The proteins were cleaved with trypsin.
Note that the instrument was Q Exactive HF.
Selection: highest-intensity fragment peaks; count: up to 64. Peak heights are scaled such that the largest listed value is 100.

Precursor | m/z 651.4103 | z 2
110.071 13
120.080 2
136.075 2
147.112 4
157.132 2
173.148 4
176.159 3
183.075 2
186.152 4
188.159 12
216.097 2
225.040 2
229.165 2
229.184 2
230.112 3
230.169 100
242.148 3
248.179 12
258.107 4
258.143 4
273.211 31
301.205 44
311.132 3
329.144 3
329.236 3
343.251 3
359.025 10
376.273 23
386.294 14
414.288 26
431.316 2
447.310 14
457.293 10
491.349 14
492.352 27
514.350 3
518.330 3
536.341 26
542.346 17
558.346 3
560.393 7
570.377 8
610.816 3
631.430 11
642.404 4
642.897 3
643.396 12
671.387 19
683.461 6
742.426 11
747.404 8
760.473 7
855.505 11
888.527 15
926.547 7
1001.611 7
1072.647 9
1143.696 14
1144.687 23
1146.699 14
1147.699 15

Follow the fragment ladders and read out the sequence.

The neutral mass calculated from the precursor m/z 651.4103 and charge 2+ is 1300.806 Da.

y series, C-terminal end first, starting from the mass of water plus a proton (19.018):
y1 376.273: +357.255 = K(+229.16)
y2 447.310: +71.037 = A
y3 560.393: +113.083 = L/I
y4 631.430: +71.037 = A
y5 760.473: +129.043 = E
y6 888.527: +128.054 = Q
y7 1001.611: +113.084 = L/I
The gap from the last y ion to the whole peptide (MH+) is 300.20, which corresponds to A with the terminal +229.16

The b ladder begins at 1.007 (a proton) and is read from the N-terminus:
b1 301.205: +300.198 = A with the terminal +229.16
b2 414.288: +113.083 = L/I
b3 542.346: +128.058 = Q
b4 671.387: +129.041 = E
b5 742.426: +71.039 = A
b6 855.505: +113.079 = L/I
b7 926.547: +71.042 = A
From the final b ion to the whole peptide (MH+ minus water): 357.26 = K(+229.16)

We match the spectrum to [TMT6plex]-AIQEALAK[TMT6plex], calculated mass 1300.812 Da. These steps cannot tell L from I.

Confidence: almost certain
Matched peaks: 376.273 = y1 +K[TMT6plex] | 447.310 = y2 +A | 560.393 = y3 +L | 631.430 = y4 +A | 760.473 = y5 +E | 888.527 = y6 +Q | 1001.611 = y7 +I | 301.205 = b1 +[TMT6plex]-A | 414.288 = b2 +I | 542.346 = b3 +Q | 671.387 = b4 +E | 742.426 = b5 +A | 855.505 = b6 +L | 926.547 = b7 +A | 273.211 = a1 | 386.294 = a2 | 514.350 = a3 | 643.396 = a4 | 642.404 = p-H2O++ | 642.897 = p-NH3++ | 230.112 = internal-QE-CO | 242.148 = internal-IQ | 258.107 = internal-QE | 311.132 = internal-QEA-H2O | 329.144 = internal-QEA | 230.169 = intact tag